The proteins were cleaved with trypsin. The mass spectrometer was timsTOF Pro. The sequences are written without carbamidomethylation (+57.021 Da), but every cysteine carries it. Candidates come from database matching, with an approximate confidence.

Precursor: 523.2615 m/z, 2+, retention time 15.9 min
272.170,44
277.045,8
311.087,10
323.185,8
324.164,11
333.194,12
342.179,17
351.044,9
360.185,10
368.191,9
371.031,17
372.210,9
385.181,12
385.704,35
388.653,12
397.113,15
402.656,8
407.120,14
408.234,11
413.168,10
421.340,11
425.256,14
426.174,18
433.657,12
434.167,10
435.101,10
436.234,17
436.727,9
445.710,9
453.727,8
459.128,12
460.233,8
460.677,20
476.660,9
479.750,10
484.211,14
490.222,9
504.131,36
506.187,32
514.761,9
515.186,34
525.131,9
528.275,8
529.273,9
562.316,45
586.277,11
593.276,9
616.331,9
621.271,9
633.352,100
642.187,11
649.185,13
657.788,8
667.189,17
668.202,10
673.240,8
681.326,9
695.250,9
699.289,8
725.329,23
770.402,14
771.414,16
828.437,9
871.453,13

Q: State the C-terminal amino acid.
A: Arginine, R.

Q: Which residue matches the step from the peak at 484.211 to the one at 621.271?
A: The step is 137.060; histidine (H) has residue mass 137.059 and matches it.

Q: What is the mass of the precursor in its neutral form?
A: Computed: 1044.508 Da. Method: (m/z − 1.00728) × 2.

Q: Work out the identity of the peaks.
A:
y3 425.256
y4 562.316
y5 633.352
y6 770.402
y6++ 385.704
y7 871.453
y7++ 436.234
y8++ 479.750
b4 413.168
b5 484.211
b6 621.271
y3-NH3 408.234
y5-NH3 616.331
a4 385.181
a6 593.276
parent-NH3++ 514.761

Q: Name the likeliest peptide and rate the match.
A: SSTHAHHLR [0.99]

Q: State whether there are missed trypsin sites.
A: Zero.

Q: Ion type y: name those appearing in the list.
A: y3, y4, y5, y6, y7 and y8.